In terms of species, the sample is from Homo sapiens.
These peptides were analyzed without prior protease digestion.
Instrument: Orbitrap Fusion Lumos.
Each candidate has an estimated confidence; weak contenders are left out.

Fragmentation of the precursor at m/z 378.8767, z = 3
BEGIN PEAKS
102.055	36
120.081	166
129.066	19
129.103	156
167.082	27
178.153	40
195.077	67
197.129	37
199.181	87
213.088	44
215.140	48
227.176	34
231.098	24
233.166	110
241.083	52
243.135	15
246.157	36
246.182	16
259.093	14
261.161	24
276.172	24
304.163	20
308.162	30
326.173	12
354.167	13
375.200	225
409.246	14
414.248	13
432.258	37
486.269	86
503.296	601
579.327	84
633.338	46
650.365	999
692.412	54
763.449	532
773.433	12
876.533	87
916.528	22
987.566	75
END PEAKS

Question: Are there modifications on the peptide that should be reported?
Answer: None to report.

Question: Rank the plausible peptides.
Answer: EEILFKERA (very high)

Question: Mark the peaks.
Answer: 246.157 -> y2, 375.200 -> y3, 503.296 -> y4, 650.365 -> y5, 763.449 -> y6, 876.533 -> y7, 259.093 -> b2, 486.269 -> y4-NH3, 633.338 -> y5-NH3, 987.566 -> y8-H2O, 241.083 -> b2-H2O, 354.167 -> b3-H2O, 102.055 -> a1, 231.098 -> a2, 199.181 -> int(IL-CO), 215.140 -> int(EI-CO), 227.176 -> int(IL), 233.166 -> int(LF-CO), 243.135 -> int(EI), 261.161 -> int(LF), 276.172 -> int(FK), 414.248 -> int(KER), 120.081 -> immonium F

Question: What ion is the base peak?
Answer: The ion y5 accounts for m/z 650.365: the last 5 residues (FKERA), charge 1+.